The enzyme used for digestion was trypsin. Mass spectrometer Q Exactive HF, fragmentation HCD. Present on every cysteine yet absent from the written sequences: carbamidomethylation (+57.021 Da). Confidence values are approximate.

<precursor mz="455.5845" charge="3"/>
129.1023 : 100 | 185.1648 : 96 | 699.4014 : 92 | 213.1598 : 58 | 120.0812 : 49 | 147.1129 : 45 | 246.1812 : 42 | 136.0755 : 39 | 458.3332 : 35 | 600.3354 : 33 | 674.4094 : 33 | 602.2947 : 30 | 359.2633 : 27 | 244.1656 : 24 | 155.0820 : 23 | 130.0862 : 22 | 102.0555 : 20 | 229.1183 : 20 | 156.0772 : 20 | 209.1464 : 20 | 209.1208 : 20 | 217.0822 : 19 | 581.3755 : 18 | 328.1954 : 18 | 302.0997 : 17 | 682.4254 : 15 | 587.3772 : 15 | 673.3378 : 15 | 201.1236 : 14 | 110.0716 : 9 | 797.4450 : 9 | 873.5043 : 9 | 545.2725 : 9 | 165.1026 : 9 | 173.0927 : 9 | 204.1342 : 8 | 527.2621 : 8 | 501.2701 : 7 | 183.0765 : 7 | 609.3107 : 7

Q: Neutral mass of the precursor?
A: The m/z less the proton mass (1.00728), all multiplied by 3, is 1363.732 Da.

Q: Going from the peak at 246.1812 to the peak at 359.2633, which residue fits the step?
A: With a residue mass of 113.0841, leucine or isoleucine (L/I) matches the gap of 113.0821.

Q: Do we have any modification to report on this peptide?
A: Modifications to report: none.

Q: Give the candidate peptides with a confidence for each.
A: EAYKAGASEVIVK (prob. 0.99)

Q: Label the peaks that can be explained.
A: {"129.10": "y1-H2O", "147.11": "y1", "246.18": "y2", "136.08": "immonium Y", "458.33": "y4", "674.41": "y6", "602.29": "b6-H2O", "359.26": "y3", "130.09": "y1-NH3", "102.06": "a1", "328.20": "int(KAGA)", "587.38": "y5", "873.50": "y9", "545.27": "b5-H2O", "173.09": "a2", "183.08": "b2-H2O"}

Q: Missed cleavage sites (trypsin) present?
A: 1 missed: after K4.

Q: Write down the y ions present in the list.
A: y1, y2, y3, y4, y5, y6 and y9.

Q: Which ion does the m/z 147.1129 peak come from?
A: Assignment for m/z 147.1129: y1, i.e. the last residue (K), charge 1+.